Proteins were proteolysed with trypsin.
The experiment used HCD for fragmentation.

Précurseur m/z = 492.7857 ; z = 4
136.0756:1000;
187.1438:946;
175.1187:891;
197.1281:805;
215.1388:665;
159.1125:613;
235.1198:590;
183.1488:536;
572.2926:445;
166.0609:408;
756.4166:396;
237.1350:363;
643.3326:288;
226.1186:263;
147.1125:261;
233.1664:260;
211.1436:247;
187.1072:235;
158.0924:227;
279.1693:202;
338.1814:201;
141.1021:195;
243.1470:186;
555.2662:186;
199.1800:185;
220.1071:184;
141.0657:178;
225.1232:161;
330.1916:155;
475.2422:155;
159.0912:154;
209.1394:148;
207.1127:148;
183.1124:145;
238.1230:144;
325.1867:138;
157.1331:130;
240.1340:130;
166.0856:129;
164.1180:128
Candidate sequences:
  (pyro)-QLSVVHPINKLLAPHYR (0.90)
Modifications: cyclisation to pyroglutamate on the N-terminus
Theoretical neutral mass: 1967.1105 Da
Precursor error: +1.6 ppm
Intensity explained: 40%
Cleavages seen: 7 of 16
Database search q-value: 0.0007
Measured neutral mass: 1967.114 Da
What each peak is:
136.0756:1000 (imm. Y);
187.1438:946 (none);
175.1187:891 (y1);
197.1281:805 (a2);
215.1388:665 (none);
159.1125:613 (none);
235.1198:590 (none);
183.1488:536 (none);
572.2926:445 (y4);
166.0609:408 (none);
756.4166:396 (y6);
237.1350:363 (none);
643.3326:288 (y5);
226.1186:263 (none);
147.1125:261 (none);
233.1664:260 (none);
211.1436:247 (none);
187.1072:235 (none);
158.0924:227 (y1-NH3);
279.1693:202 (none);
338.1814:201 (y2);
141.1021:195 (none);
243.1470:186 (none);
555.2662:186 (y4-NH3);
199.1800:185 (none);
220.1071:184 (none);
141.0657:178 (none);
225.1232:161 (b2);
330.1916:155 (none);
475.2422:155 (y3);
159.0912:154 (none);
209.1394:148 (none);
207.1127:148 (b2-H2O);
183.1124:145 (none);
238.1230:144 (y3++);
325.1867:138 (internal PIN);
157.1331:130 (none);
240.1340:130 (none);
166.0856:129 (none);
164.1180:128 (none)